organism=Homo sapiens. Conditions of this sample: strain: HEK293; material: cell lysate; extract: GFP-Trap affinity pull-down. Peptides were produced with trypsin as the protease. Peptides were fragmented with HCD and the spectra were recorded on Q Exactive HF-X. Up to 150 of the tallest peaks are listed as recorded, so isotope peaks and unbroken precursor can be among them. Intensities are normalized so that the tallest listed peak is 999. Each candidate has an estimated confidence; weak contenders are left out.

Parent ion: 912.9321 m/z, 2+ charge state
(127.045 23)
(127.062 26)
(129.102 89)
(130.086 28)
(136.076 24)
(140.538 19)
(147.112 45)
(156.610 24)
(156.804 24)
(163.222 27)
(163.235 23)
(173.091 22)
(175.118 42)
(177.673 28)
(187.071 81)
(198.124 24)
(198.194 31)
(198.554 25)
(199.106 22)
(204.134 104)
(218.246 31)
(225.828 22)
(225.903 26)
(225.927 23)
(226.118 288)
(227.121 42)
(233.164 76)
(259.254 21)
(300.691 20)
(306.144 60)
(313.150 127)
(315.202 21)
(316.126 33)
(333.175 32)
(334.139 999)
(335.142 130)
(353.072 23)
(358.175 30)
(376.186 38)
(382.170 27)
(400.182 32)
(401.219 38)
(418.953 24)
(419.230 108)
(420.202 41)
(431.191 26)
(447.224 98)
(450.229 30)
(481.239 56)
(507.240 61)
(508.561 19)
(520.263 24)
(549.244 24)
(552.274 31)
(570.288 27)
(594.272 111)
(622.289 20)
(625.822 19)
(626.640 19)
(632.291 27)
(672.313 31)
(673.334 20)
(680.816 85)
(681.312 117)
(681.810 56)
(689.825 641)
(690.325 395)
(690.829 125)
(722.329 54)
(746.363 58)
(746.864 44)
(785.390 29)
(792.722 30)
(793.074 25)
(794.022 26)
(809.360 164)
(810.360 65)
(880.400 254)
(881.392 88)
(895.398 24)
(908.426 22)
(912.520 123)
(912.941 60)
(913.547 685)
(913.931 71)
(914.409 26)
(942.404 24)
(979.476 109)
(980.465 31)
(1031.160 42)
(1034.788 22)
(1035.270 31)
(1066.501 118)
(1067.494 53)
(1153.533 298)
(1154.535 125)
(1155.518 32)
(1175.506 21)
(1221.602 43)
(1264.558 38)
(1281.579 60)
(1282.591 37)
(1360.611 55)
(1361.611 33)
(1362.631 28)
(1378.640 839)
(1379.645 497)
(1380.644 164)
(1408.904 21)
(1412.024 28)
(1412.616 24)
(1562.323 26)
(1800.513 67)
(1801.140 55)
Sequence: ADFLPQSSVASQSSSEGK (0.99)
Modifications: none; Molecular formula: C76H121N21O31; Theoretical neutral mass: 1823.8537 Da; Cleavages seen: 16 of 17; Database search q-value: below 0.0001; From protein: E3 ubiquitin-protein ligase Praja-1 (PJA1, Q8NG27); Neutral mass: 1823.850 Da
Marked peaks:
m/z 334.139: b3
m/z 1378.640: y14
m/z 689.825: y14^2
m/z 1379.645: y14+i
m/z 690.325: y14^2+i
m/z 1153.533: y12
m/z 226.118: internal PQ
m/z 880.400: y9
m/z 809.360: y8
m/z 1380.644: y14+2i
m/z 335.142: b3+i
m/z 313.150: internal PQS
m/z 690.829: y14^2+2i
m/z 1154.535: y12+i
m/z 1066.501: y11
m/z 681.312: y14-NH3^2
m/z 594.272: y6
m/z 979.476: y10
m/z 419.230: a4
m/z 204.134: y2
m/z 447.224: b4
m/z 129.102: y1-H2O
m/z 680.816: y14-H2O^2
m/z 187.071: b2
m/z 810.360: y8+i
m/z 507.240: y5
m/z 1281.579: y13
m/z 306.144: a3
m/z 746.363: y15^2
m/z 681.810: y14-NH3^2+i
m/z 722.329: y7
m/z 147.112: y1
m/z 746.864: y15^2+i
m/z 227.121: internal PQ+i
m/z 420.202: y4
m/z 376.186: internal DFL
m/z 1264.558: y13-NH3
m/z 1282.591: y13+i
m/z 316.126: b3-H2O
m/z 333.175: y3
m/z 400.182: internal PQSS
m/z 130.086: y1-NH3
m/z 632.291: y13-H2O^2
m/z 570.288: internal PQSSVA
m/z 198.124: internal PQ-CO